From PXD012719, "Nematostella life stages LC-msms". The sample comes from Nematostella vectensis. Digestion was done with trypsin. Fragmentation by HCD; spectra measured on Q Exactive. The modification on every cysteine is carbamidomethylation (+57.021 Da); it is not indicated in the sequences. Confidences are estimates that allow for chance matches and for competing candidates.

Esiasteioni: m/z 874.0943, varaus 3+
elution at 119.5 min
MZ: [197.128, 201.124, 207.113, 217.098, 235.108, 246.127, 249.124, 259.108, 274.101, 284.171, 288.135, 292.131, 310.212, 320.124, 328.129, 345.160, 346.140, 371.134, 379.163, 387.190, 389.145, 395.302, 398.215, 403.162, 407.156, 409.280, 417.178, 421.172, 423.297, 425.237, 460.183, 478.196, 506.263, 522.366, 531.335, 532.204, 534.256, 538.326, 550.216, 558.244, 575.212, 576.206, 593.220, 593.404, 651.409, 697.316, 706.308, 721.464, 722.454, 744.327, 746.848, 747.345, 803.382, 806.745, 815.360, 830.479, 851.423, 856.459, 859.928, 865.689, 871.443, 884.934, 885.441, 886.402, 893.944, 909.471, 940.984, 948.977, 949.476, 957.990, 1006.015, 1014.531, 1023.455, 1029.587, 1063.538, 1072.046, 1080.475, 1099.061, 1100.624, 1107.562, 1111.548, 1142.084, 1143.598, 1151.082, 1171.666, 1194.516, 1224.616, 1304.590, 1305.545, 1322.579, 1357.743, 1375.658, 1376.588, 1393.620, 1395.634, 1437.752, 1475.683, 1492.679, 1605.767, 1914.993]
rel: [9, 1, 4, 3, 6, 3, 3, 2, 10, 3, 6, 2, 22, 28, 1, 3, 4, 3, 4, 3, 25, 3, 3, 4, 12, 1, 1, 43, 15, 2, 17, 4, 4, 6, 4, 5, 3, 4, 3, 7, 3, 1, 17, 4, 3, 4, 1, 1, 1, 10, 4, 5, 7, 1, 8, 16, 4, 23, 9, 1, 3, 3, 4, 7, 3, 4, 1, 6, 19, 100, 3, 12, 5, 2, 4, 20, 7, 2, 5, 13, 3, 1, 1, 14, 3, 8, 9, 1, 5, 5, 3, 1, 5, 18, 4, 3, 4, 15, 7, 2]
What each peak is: 284.171 -> y2, 398.215 -> y3, 558.244 -> y4, 744.327 -> y5, 815.360 -> y6, 886.402 -> y7, 1023.455 -> y8, 1080.475 -> y9, 1194.516 -> y10, 1322.579 -> y11, 1393.620 -> y12, 697.316 -> y12++, 1492.679 -> y13, 746.848 -> y13++, 1605.767 -> y14, 803.382 -> y14++, 859.928 -> y15++, 909.471 -> y16++, 1914.993 -> y17, 957.990 -> y17++, 1014.531 -> y18++, 1072.046 -> y19++, 1107.562 -> y20++, 1151.082 -> y21++, 1224.616 -> y22++, 320.124 -> b2, 407.156 -> b3, 478.196 -> b4, 593.220 -> b5, 706.308 -> b6, 1305.545 -> y11-NH3, 1376.588 -> y12-NH3, 851.423 -> y15-NH3++, 949.476 -> y17-NH3++, 1006.015 -> y18-NH3++, 1063.538 -> y19-NH3++, 1099.061 -> y20-NH3++, 1142.084 -> y21-H2O++, 389.145 -> b3-H2O, 460.183 -> b4-H2O, 575.212 -> b5-H2O, 292.131 -> a2, 379.163 -> a3, 197.128 -> int. PV, 207.113 -> int. FS-CO, 217.098 -> int. FS-H2O, 235.108 -> int. FS, 274.101 -> int. SAD, 310.212 -> int. IPV, 387.190 -> int. SADI, 421.172 -> int. FSAD, 423.297 -> int. IPVL, 425.237 -> int. DIPV, 522.366 -> int. PVLIV, 593.404 -> int. PVLIVA, 747.345 -> y13++ isotope
Putative IDs:
#1 [Carbamyl]-EFSADIPVLIVAQNGHAAWCNHK (0.90)
Chemical formula: C116H174N34O34S
Mass error: -1.6 ppm
Bonds covered: 21 of 22
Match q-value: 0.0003